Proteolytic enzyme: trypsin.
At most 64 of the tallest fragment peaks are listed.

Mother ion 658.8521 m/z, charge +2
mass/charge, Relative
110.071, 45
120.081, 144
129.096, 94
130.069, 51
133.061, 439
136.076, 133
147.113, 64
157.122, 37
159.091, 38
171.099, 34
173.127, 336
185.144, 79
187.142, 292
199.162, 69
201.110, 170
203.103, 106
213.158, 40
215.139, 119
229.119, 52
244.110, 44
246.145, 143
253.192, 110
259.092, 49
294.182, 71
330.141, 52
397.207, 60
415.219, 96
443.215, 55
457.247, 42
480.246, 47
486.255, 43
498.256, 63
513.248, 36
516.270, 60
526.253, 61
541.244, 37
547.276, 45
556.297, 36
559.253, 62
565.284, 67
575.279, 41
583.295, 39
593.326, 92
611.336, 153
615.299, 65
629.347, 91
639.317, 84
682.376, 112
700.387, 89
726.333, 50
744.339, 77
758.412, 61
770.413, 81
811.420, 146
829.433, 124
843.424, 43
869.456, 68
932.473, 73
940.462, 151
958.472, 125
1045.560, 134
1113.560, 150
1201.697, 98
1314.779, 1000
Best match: TIAETLAEELIN
Match confidence: high
Formula: C57H97N13O22 | Theoretical neutral mass: 1315.6871 Da | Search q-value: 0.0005 | Order not fixed by the main ion series: T1-I2, A3-E4
Annotation: [(133.061, "y1"), (187.142, "a2"), (611.336, "b6-H2O"), (940.462, "b9-H2O"), (811.420, "b8-H2O"), (246.145, "y2"), (958.472, "b9"), (829.433, "b8"), (215.139, "b2"), (682.376, "b7-H2O"), (415.219, "b4"), (629.347, "b6"), (700.387, "b7"), (498.256, "b5-H2O"), (516.270, "b5"), (397.207, "b4-H2O"), (443.215, "internal LAEE"), (229.119, "y2-NH3")]